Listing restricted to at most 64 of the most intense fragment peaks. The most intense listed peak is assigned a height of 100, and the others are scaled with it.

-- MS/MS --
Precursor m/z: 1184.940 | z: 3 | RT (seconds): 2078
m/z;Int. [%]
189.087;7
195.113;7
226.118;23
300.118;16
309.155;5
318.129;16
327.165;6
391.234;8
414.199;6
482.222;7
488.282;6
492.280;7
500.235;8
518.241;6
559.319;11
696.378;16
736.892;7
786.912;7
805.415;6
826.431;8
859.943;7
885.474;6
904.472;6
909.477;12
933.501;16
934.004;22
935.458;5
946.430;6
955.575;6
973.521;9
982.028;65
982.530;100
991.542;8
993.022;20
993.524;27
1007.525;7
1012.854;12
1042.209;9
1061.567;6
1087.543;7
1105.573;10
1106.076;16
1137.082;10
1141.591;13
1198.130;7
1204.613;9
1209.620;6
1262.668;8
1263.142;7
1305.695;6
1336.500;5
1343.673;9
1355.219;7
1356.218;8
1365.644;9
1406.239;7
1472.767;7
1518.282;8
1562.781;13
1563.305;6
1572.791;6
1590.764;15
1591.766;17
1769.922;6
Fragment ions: [(189.09, "b2"), (300.12, "b3-H2O"), (309.16, "internal-PQT-H2O"), (318.13, "b3"), (327.17, "internal-PQT"), (391.23, "internal-PPPV"), (414.20, "internal-SPQT"), (488.28, "y4"), (492.28, "internal-PPPVT"), (500.24, "b5-H2O"), (518.24, "b5"), (559.32, "y5"), (696.38, "y6"), (786.91, "y16++"), (904.47, "y8"), (933.50, "y19++"), (934.00, "y19++ M+1"), (973.52, "y20-NH3++"), (982.03, "y20++"), (982.53, "y20++ M+1"), (1204.61, "y12"), (1355.22, "y27++"), (1365.64, "b13"), (1518.28, "y30++"), (1590.76, "b15"), (1591.77, "b15 M+1")]
Leading candidate: TSELSPQTSVELAPQPPPVTGPIGSGVAHHANQVK plus a sodium ion in place of a proton (+21.982 Da), site not determined
Chance of being right: 40%
Alternatives: nothing close
Precursor neutral mass: 3551.798 Da

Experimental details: Digest: trypsin. Instrument: Orbitrap Fusion.